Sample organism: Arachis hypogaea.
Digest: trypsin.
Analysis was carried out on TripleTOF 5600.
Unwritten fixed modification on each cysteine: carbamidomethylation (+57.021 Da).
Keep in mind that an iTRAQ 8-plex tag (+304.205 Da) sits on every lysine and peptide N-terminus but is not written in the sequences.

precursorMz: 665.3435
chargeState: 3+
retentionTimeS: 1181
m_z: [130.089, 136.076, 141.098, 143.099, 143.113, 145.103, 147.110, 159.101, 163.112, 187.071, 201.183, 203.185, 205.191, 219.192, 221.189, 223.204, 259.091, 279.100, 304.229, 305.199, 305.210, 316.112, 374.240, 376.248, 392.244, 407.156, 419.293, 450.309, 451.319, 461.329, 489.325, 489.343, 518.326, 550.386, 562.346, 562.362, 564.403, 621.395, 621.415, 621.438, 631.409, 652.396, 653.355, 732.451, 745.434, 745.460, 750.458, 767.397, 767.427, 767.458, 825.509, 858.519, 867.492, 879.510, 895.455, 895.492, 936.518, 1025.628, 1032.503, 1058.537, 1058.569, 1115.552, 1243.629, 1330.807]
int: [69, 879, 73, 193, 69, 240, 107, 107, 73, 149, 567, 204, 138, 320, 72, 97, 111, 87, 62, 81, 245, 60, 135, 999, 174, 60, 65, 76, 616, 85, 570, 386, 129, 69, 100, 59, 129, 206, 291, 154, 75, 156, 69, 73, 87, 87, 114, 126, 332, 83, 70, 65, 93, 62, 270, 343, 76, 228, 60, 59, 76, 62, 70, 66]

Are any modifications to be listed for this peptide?
No modifications to list.

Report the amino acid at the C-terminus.
Lysine (K).

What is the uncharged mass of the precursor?
The expression (m/z − 1.00728) × 3 evaluates to 1993.009 Da.

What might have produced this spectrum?
AIYDQYGEEGLK [0.99]

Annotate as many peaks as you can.
136.076 → Y immonium
187.071 → int. GE
259.091 → int. EE
305.210 → intact tag
316.112 → int. GEE
376.248 → b(1)
407.156 → int. YDQ
451.319 → y(1)
461.329 → a(2)
489.325 → b(2)
564.403 → y(2)
621.415 → y(3)
652.396 → b(3)
732.451 → y(4)-H2O
750.458 → y(4)
767.427 → b(4)
879.510 → y(5)
895.492 → b(5)
936.518 → y(6)
1058.537 → b(6)
1115.552 → b(7)

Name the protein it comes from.
J domain-containing protein (Ahy_A08g039856, A0A445BXJ2), residues 194 to 205; it is shared, with other genes numbering 5.